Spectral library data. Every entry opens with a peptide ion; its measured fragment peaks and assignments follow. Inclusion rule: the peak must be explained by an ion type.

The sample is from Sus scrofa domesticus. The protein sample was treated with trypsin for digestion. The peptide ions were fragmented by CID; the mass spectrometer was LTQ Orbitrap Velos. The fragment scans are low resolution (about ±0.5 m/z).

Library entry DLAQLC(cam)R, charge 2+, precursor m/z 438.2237
pic 175.15 / 23 y1
pic 201.09 / 88 a2
pic 229.12 / 74 b2
pic 282.26 / 9 b3-H2O
pic 300.28 / 16 b3
pic 324.42 / 10 y5²⁺
pic 335.24 / 31 y2
pic 448.34 / 82 y3
pic 541.36 / 13 b5
pic 576.34 / 58 y4
pic 647.40 / 100 y5
pic 648.37 / 11 y5 13C
Estimated confidence: 99%

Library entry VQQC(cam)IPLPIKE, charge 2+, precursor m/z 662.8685
pic 228.22 / 20 b2
pic 259.27 / 6 y2-NH3
pic 276.21 / 33 y2
pic 339.27 / 22 b3-NH3
pic 485.36 / 13 y8²⁺
pic 486.30 / 100 y4
pic 516.20 / 11 b4
pic 549.50 / 27 y9²⁺
pic 611.41 / 13 b5-H2O
pic 612.35 / 17 b5-NH3
pic 629.24 / 41 b5
pic 696.47 / 51 y6
pic 839.54 / 42 b7
Estimated confidence: 99%

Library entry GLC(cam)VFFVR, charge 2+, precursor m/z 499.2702
pic 171.11 / 29 b2
pic 274.24 / 25 y2
pic 331.26 / 38 b3
pic 414.33 / 100 y6²⁺
pic 421.34 / 12 y3
pic 430.35 / 18 b4
pic 551.43 / 7 y4-NH3
pic 568.26 / 72 y4
pic 569.32 / 35 y4 13C
pic 577.35 / 11 b5
pic 667.53 / 53 y5
pic 827.67 / 21 y6
Estimated confidence: 95%